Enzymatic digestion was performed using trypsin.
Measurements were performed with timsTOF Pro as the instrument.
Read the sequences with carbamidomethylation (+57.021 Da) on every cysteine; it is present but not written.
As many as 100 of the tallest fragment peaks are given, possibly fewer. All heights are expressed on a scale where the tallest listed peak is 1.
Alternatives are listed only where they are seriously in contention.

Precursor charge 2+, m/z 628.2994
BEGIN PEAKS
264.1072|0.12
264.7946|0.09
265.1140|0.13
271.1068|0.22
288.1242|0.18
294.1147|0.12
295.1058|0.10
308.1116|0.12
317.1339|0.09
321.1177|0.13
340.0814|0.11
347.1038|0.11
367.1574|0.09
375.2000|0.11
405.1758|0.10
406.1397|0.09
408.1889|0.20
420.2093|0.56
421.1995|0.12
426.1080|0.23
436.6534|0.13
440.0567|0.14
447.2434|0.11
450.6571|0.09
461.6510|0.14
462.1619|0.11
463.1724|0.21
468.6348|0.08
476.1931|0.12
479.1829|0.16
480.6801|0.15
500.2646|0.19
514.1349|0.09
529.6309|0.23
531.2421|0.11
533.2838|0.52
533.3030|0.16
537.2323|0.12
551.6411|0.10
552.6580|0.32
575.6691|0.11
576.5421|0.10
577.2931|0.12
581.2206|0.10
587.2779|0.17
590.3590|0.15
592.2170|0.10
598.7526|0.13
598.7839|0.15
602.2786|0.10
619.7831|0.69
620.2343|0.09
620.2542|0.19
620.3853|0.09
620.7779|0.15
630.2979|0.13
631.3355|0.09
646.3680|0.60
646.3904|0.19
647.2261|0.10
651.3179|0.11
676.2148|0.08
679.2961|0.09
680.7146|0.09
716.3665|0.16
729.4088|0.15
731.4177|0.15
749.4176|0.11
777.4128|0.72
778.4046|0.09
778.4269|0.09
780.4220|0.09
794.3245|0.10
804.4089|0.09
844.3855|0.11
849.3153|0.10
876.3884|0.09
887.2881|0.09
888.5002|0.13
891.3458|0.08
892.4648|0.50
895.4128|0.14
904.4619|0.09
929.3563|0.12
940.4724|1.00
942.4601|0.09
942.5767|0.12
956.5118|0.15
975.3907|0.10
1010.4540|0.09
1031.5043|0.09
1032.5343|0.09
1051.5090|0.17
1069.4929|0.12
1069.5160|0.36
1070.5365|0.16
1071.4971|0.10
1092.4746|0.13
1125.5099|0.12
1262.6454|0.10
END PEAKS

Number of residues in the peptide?
It has 10 residues.

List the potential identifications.
WEYMLLGTDK
Confidence: 0.99

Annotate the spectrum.
internal YML (408.1889), y4 (420.2093), b3 (479.1829), y5 (533.2838), internal EYML (537.2323), b4-H2O (592.2170), precursor-NH3^2+ (619.7831), y6 (646.3680), y7 (777.4128), y8 (940.4724), y9-H2O (1051.5090), y9 (1069.5160)

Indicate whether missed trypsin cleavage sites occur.
Zero missed sites.

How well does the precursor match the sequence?
-8.9 ppm, based on a calculated m/z of 628.3050.